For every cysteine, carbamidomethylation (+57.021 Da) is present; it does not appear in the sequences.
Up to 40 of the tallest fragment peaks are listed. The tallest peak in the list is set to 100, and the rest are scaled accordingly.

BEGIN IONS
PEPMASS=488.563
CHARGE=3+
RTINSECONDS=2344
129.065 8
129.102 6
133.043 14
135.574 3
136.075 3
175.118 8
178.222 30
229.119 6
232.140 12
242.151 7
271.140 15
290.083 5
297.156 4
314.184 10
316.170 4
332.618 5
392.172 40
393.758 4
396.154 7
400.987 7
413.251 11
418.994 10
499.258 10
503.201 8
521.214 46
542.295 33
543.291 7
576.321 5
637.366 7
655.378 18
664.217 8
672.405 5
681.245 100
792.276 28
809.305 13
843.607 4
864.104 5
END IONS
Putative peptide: AK(+114.04)VELQCECGR, probability 99%
Mods: a diglycine remnant of ubiquitin on K2
Elemental formula: C57H98N20O21S2
Calculated mass: 1462.6657 Da
Bond coverage: 9 of 10
Source protein: Transcriptional repressor NF-X1 (NFX1, Q12986)
Protein positions: 884-894
Species: Homo sapiens
Neutral mass: 1462.667 Da
Residues whose order the peaks leave open: A1-K2
Matched peaks:
m/z 133.043: imm(C(cam))
m/z 175.118: y1
m/z 229.119: int(VE)
m/z 232.140: y2
m/z 242.151: int(LQ)
m/z 290.083: int(CE)
m/z 297.156: b2-NH3
m/z 314.184: b2
m/z 392.172: y3
m/z 396.154: y6-H2O++
m/z 413.251: b3
m/z 503.201: y4-H2O
m/z 521.214: y4
m/z 542.295: b4
m/z 637.366: b5-H2O
m/z 655.378: b5
m/z 664.217: y5-NH3
m/z 681.245: y5
m/z 792.276: y6-NH3
m/z 809.305: y6

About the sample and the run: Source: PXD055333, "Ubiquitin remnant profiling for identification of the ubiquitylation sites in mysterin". Sample: Homo sapiens. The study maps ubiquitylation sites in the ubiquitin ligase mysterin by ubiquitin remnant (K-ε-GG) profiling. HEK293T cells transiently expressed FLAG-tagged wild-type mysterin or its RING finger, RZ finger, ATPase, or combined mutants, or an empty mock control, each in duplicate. Sample conditions: strain: HEK293T; material: cells; genotype: mysterin RING finger mutant (H4014N) overexpression; extract: K-ε-GG ubiquitin remnant peptide enrichment. Digestion: trypsin. Instrument: Orbitrap Fusion Lumos; fragmentation: HCD.